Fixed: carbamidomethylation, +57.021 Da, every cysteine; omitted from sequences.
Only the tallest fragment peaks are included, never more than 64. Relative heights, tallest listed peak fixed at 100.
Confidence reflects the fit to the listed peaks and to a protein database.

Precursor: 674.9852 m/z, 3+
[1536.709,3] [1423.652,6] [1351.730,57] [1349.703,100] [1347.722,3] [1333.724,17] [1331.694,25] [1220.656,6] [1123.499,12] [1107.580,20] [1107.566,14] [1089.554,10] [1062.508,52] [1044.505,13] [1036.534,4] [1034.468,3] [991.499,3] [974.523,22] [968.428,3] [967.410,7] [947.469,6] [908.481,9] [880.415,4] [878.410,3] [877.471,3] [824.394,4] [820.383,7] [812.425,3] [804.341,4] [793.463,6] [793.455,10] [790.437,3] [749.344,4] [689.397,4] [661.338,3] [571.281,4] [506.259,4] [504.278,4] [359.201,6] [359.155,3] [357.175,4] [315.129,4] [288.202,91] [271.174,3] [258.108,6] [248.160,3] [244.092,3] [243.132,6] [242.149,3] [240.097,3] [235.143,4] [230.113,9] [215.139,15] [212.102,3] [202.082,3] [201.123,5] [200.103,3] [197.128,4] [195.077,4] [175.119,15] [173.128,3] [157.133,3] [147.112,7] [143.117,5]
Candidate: TQEQISNVK[Formyl]YHEDFEK - about even, 40%
Neutral mass: 2021.934 Da
Fragment annotation:
[1536.709,3] [y12+] [1423.652,6] [y11+] [1351.730,57] [unknown] [1349.703,100] [unknown] [1347.722,3] [unknown] [1333.724,17] [unknown] [1331.694,25] [unknown] [1220.656,6] [unknown] [1123.499,12] [y8+] [1107.580,20] [unknown] [1107.566,14] [unknown] [1089.554,10] [unknown] [1062.508,52] [unknown] [1044.505,13] [unknown] [1036.534,4] [unknown] [1034.468,3] [unknown] [991.499,3] [unknown] [974.523,22] [unknown] [968.428,3] [unknown] [967.410,7] [y7+] [947.469,6] [unknown] [908.481,9] [unknown] [880.415,4] [unknown] [878.410,3] [unknown] [877.471,3] [unknown] [824.394,4] [y13-NH3++] [820.383,7] [unknown] [812.425,3] [unknown] [804.341,4] [y6+] [793.463,6] [unknown] [793.455,10] [unknown] [790.437,3] [unknown] [749.344,4] [unknown] [689.397,4] [unknown] [661.338,3] [unknown] [571.281,4] [unknown] [506.259,4] [unknown] [504.278,4] [unknown] [359.201,6] [unknown] [359.155,3] [b3+] [357.175,4] [unknown] [315.129,4] [unknown] [288.202,91] [unknown] [271.174,3] [unknown] [258.108,6] [unknown] [248.160,3] [unknown] [244.092,3] [unknown] [243.132,6] [unknown] [242.149,3] [unknown] [240.097,3] [unknown] [235.143,4] [unknown] [230.113,9] [b2+] [215.139,15] [unknown] [212.102,3] [b2-H2O+] [202.082,3] [unknown] [201.123,5] [unknown] [200.103,3] [unknown] [197.128,4] [unknown] [195.077,4] [unknown] [175.119,15] [unknown] [173.128,3] [unknown] [157.133,3] [unknown] [147.112,7] [y1+] [143.117,5] [unknown]

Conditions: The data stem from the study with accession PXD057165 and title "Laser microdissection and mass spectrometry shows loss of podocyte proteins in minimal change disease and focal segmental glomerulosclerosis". Derived from Homo sapiens. Recorded for this sample: material: kidney glomeruli (laser-microdissected, FFPE biopsy); clinical group: membranous nephropathy. The digest was prepared with trypsin. Spectra were acquired on Q Exactive.